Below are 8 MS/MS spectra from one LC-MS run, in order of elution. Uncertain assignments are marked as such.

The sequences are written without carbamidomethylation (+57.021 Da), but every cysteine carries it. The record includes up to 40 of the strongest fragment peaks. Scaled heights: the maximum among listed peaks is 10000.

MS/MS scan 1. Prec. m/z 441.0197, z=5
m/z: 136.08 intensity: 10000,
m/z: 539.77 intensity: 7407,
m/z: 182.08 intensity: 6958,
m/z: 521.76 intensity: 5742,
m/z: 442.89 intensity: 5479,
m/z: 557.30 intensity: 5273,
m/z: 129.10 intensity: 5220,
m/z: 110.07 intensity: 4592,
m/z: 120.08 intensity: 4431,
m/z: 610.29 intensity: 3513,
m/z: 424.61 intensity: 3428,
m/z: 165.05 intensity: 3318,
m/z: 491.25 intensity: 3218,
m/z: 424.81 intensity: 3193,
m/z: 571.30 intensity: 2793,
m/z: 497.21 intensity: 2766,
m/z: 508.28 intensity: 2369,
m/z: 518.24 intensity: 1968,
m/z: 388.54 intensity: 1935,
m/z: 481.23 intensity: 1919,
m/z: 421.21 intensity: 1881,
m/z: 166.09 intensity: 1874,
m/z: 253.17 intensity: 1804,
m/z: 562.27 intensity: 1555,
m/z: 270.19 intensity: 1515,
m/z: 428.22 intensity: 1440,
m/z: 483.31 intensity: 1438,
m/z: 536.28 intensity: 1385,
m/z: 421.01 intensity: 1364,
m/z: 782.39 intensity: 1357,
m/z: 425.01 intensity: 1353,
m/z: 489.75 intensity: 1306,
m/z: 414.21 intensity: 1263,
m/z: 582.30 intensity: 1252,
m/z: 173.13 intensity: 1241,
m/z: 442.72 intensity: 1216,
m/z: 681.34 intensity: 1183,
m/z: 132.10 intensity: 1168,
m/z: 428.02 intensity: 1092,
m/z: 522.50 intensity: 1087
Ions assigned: imm. H at 110.07; imm. Y at 136.08; y1 at 182.08; b2-NH3 at 253.17; b2 at 270.19; REQ internal at 414.21; precursor-CH4SO⁵⁺ at 428.02; precursor-CH4SO⁵⁺ M+1 at 428.22; y10³⁺ at 442.89; y11³⁺ at 481.23; b4 at 483.31; y4 at 562.27
Potential peptides: {"IRVNM(+15.99)EDLREQTHSRHY picked at isotope +1": "90%"}
Mods: oxidation on M5
Share of listed intensity explained: 34%
Measured neutral mass: 2200.062 Da (M+1 peak)

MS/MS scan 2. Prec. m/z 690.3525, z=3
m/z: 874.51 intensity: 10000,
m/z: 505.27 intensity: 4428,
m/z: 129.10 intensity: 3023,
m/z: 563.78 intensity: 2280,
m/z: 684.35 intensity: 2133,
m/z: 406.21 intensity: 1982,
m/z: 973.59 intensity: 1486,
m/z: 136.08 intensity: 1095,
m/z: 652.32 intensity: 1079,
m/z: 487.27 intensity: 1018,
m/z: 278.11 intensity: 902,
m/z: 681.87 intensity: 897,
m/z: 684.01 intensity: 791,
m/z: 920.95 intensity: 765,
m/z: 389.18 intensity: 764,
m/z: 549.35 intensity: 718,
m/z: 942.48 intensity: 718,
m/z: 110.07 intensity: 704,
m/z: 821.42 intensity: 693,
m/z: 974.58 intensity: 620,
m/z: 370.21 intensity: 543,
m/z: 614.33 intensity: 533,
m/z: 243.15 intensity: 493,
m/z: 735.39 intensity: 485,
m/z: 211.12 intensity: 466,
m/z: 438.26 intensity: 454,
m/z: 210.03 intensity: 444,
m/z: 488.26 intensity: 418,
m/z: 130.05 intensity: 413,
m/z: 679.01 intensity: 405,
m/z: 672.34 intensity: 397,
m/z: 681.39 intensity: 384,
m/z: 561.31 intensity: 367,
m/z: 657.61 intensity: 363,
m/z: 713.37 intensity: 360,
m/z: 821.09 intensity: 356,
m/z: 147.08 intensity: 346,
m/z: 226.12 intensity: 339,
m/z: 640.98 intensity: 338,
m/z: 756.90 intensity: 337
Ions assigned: imm. H at 110.07; b2-NH3 at 211.12; y10²⁺ at 563.78; b11²⁺ at 614.33; precursor-H2O³⁺ at 684.01; precursor-NH3³⁺ at 684.35; y13²⁺ at 713.37; y17²⁺ at 920.95; b9 at 942.48
Potential peptides: {"ARSLQSVAEERAGRHCGAL picked at isotope +1": "60%"}
Measured neutral mass: 2068.036 Da (M+1 peak)

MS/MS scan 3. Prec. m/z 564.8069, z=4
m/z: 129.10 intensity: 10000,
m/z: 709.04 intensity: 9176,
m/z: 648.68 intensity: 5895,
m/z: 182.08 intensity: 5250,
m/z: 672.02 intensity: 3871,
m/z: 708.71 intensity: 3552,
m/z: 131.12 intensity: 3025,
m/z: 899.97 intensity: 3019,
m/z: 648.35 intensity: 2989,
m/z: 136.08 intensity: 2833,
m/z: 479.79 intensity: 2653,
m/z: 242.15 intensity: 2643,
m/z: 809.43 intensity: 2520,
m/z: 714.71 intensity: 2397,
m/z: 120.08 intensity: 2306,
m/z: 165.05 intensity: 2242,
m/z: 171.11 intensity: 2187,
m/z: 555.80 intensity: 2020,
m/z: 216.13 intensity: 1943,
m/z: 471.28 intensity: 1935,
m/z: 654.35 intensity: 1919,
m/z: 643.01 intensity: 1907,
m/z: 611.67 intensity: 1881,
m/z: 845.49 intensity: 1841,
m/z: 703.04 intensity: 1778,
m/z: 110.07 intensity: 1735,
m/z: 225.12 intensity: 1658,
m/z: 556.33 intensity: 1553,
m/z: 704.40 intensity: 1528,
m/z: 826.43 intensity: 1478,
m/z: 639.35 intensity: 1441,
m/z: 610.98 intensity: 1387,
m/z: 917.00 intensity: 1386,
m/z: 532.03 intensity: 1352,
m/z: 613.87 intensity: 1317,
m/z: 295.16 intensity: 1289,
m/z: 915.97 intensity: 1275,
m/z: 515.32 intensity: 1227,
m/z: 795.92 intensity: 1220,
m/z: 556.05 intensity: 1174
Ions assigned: imm. F at 120.08; imm. Y at 136.08; y1 at 182.08; b2-NH3 at 225.12; b2 at 242.15; y2 at 295.16; y10-NH3²⁺ at 639.35; y15³⁺ at 643.01; b16³⁺ at 654.35; y16³⁺ at 672.02; y11²⁺ at 704.40; y17³⁺ at 714.71; y13²⁺ at 826.43; y14²⁺ at 899.97
Potential peptides: {"IQSKFEDLNKRKDTKEIY picked at isotope +1": "90%"}
Mods: none
Share of listed intensity explained: 33%
Measured neutral mass: 2255.198 Da (M+1 peak)

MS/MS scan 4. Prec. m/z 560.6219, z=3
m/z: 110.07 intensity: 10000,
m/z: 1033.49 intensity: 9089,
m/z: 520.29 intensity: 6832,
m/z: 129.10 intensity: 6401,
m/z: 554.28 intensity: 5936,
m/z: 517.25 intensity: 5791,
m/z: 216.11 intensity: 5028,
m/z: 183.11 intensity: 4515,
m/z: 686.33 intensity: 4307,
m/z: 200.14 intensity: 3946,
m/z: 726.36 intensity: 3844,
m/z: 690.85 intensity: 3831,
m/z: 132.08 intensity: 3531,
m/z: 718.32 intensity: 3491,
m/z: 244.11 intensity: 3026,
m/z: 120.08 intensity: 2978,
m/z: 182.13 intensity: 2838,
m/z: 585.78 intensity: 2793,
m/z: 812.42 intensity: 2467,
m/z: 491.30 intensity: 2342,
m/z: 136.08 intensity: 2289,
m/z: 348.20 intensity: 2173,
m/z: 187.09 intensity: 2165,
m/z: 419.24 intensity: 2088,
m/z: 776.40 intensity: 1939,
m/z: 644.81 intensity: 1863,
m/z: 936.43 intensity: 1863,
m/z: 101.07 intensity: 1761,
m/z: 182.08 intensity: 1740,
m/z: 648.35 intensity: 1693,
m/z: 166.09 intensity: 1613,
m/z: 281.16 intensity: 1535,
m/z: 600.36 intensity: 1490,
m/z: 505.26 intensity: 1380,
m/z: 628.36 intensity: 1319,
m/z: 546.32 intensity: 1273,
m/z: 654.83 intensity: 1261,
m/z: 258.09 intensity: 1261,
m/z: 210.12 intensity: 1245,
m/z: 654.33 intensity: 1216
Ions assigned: a1 at 101.07; imm. H at 110.07; imm. F at 120.08; y1 at 166.09; a2 at 200.14; b2-H2O at 210.12; PC internal at 258.09; b3-H2O at 281.16; PLH internal at 348.20; APLH internal at 419.24; b5-H2O at 491.30; y8²⁺ at 517.25; y4 at 520.29; precursor-H2O³⁺ at 554.28; y9²⁺ at 585.78; b6-H2O at 628.36; y5 at 648.35; y11²⁺ at 690.85; y12²⁺ at 726.36; y6 at 776.40; y7 at 936.43; y8 at 1033.49
Potential peptides: {"QVAPLHPCQQPTRF picked at isotope +1": "99%"}
Mods: only the fixed ones
Share of listed intensity explained: 60%
Measured neutral mass: 1678.844 Da (M+1 peak)

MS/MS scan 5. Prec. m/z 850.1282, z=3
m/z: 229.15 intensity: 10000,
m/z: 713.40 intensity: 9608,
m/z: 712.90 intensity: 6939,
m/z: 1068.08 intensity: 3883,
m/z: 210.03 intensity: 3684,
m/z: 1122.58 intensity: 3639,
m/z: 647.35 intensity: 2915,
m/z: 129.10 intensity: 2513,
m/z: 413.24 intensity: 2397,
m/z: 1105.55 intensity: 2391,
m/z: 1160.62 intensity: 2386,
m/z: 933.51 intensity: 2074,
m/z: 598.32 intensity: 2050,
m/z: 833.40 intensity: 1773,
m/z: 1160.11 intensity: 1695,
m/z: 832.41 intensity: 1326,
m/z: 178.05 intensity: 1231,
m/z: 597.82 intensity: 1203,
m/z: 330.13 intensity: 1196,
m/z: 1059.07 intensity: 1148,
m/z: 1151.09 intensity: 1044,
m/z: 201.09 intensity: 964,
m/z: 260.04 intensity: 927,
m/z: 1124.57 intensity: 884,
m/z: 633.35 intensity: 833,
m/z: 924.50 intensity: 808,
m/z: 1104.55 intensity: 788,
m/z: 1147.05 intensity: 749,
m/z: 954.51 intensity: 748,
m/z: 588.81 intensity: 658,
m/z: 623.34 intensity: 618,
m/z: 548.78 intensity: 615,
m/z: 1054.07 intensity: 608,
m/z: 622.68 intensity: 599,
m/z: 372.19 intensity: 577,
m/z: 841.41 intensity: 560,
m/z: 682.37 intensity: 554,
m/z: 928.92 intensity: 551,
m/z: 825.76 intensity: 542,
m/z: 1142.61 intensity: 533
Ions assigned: y2 at 229.15; y4 at 413.24; y7 at 682.37; b13²⁺ at 712.90; b13²⁺ M+1 at 713.40; b18-H2O²⁺ at 924.50; b18²⁺ at 933.51; b21-H2O²⁺ at 1059.07; b21²⁺ at 1068.08; b23-H2O²⁺ at 1151.09; b23²⁺ at 1160.11
Potential peptides: {"KQTGKITESRPTPAPTATPTAPSPL picked at isotope +1": "60%"}
Measured neutral mass: 2547.363 Da (M+1 peak)

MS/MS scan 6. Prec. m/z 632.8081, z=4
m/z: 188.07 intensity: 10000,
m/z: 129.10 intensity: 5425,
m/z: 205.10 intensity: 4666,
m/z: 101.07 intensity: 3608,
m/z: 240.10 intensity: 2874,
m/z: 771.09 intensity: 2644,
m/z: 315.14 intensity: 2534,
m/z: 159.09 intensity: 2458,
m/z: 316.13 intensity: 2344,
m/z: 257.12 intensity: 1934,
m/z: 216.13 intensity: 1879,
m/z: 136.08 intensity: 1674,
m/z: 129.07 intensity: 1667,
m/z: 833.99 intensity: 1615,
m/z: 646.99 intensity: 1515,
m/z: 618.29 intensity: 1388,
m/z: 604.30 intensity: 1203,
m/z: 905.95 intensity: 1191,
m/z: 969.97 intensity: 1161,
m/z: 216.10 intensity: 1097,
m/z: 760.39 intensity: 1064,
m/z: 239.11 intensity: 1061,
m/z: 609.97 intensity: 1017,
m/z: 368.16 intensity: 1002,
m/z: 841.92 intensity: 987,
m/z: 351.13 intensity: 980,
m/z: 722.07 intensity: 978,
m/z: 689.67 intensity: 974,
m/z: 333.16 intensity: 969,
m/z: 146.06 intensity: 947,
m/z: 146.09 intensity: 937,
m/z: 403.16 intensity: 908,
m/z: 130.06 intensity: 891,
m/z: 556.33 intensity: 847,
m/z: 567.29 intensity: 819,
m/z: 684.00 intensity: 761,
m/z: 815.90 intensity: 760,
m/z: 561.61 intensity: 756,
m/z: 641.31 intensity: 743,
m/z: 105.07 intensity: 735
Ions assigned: imm. Q at 101.07; imm. Y at 136.08; imm. W at 159.09; y1 at 205.10; b2 at 216.13; y2-H2O at 315.14; y2-NH3 at 316.13; y2 at 333.16; CEI internal at 403.16; b14³⁺ at 561.61; b15³⁺ at 604.30; b5 at 618.29; b16³⁺ at 646.99; b17³⁺ at 689.67; b13²⁺ at 760.39; b14²⁺ at 841.92; b15²⁺ at 905.95; b16²⁺ at 969.97
Potential peptides: {"SKCEIKVAMSKEQYQQQQQW picked at isotope +1": "90%"}
Mods: only the fixed ones
Share of listed intensity explained: 44%
Measured neutral mass: 2527.203 Da (M+1 peak)

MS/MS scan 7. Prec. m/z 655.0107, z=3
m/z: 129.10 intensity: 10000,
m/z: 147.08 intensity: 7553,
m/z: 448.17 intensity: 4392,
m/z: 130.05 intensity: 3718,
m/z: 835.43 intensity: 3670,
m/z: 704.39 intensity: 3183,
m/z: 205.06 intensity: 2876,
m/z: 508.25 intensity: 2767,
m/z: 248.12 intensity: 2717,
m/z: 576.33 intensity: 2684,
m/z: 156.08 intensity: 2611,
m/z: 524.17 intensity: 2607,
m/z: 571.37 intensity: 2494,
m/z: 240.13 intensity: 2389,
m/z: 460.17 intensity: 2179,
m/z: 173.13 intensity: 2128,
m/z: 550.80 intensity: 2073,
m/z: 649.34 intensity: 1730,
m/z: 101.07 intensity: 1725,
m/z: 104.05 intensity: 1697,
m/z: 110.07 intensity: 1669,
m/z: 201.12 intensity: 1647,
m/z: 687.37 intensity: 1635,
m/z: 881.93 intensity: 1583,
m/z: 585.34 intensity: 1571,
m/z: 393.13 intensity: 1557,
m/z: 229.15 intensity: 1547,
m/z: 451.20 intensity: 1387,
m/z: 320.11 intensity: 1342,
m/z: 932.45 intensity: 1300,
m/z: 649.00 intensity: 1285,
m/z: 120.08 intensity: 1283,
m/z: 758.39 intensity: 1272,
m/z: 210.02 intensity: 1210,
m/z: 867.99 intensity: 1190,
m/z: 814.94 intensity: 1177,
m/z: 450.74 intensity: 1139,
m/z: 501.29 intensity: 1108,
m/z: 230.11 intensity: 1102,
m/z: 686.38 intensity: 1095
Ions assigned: imm. Q at 101.07; imm. M at 104.05; y1-NH3 at 130.05; y1 at 147.08; IS-CO internal at 173.13; IS internal at 201.12; y2-H2O at 230.11; b2-H2O at 240.13; y2 at 248.12; b8²⁺ at 450.74; LMQK internal at 501.29; b9²⁺ at 508.25; y5 at 576.33; b5 at 585.34; precursor-H2O³⁺ at 649.00; precursor-NH3³⁺ at 649.34; y6-H2O at 686.38; y6-NH3 at 687.37; y6 at 704.39; b13²⁺ at 758.39; b14²⁺ at 814.94; y7 at 835.43
Potential peptides: {"KEAQKISDDLMQKISTQ": "99%"}
Mods: none
Error: +0.5 ppm
Share of listed intensity explained: 53%
Measured neutral mass: 1962.010 Da

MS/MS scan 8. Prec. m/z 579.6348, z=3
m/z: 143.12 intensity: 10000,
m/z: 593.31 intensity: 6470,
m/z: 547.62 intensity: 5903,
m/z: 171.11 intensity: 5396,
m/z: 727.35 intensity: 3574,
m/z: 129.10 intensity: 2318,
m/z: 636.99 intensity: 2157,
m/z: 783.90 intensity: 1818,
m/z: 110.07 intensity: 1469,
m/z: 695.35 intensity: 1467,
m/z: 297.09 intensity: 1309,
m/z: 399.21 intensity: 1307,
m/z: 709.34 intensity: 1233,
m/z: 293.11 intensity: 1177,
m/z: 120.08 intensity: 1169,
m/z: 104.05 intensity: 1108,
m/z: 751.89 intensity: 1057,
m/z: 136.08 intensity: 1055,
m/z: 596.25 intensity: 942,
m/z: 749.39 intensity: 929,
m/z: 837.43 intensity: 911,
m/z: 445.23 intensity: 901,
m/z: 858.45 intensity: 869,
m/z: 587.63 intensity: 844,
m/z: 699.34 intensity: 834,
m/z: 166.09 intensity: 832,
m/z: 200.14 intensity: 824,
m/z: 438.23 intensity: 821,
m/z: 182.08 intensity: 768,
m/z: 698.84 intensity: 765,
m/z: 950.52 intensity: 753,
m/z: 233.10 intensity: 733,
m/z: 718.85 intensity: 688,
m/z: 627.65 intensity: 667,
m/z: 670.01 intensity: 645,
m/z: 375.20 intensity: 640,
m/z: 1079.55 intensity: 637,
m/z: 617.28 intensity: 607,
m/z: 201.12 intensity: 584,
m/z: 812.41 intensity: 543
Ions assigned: imm. M at 104.05; a2 at 143.12; b2 at 171.11; y2-CH4SO at 233.10; y2 at 297.09; y5 at 596.25; y13-CH4SO²⁺ at 695.35; y12²⁺ at 698.84; y12²⁺ M+1 at 699.34; y6 at 709.34; y13-NH3²⁺ at 718.85; y13²⁺ at 727.35; y14-CH4SO²⁺ at 751.89; y14²⁺ at 783.90; y7 at 837.43; y8 at 950.52; y9 at 1079.55
Potential peptides: {"AVIGSTEELKIGNKM(+15.99)M": "75%", "AVIGSTEELKIGNKMM(+15.99)": "25%"}
Measured neutral mass: 1735.883 Da

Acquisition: Species sampled: Homo sapiens. Sarkosyl-insoluble filaments were extracted from cortex of individuals with FTLD-TDP Type C and analysed by chymotryptic peptide mass spectrometry. The aim was to identify the proteins that make up the filaments, including ANXA11 together with TDP-43. Runs are STAGE-tip peptide fractions from two individuals. Sample conditions: material: prefrontal cortex, sarkosyl-insoluble filament extract; clinical group: FTLD-TDP type C; extract: sarkosyl-insoluble, chymotrypsin digest; fraction: 4. Enzyme used for proteolysis: chymotrypsin. Measured on Q Exactive Plus (HCD).